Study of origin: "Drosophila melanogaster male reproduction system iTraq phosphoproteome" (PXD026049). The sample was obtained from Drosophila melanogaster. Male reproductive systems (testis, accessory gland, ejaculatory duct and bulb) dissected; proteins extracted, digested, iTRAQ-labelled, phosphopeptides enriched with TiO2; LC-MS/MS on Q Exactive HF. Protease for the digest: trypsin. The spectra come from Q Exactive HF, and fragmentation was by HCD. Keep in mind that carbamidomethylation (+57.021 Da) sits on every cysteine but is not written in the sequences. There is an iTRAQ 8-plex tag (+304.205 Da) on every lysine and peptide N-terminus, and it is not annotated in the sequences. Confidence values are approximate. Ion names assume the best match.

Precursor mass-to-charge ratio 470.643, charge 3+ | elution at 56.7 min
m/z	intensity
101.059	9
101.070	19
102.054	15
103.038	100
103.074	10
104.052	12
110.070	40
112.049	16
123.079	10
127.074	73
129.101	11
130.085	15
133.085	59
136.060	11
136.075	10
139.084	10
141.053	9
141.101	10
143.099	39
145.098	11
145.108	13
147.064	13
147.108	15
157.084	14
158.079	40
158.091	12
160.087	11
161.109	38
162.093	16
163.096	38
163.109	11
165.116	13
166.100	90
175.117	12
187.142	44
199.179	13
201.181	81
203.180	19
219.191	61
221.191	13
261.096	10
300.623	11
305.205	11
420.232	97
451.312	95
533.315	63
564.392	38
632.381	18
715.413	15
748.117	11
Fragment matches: cleaved tag at 305.21, b1 at 420.23, y1 at 451.31, b2 at 533.32, y2 at 564.39, b3 at 632.38, b4-H2O at 715.41
Assignment: DLVTLLK
Match confidence: 30%
Also possible: DLVTILK (prob. 30%); DLVTIIK (prob. 30%)
The sequence fits with Ile and with Leu.
Precursor neutral mass: 1408.907 Da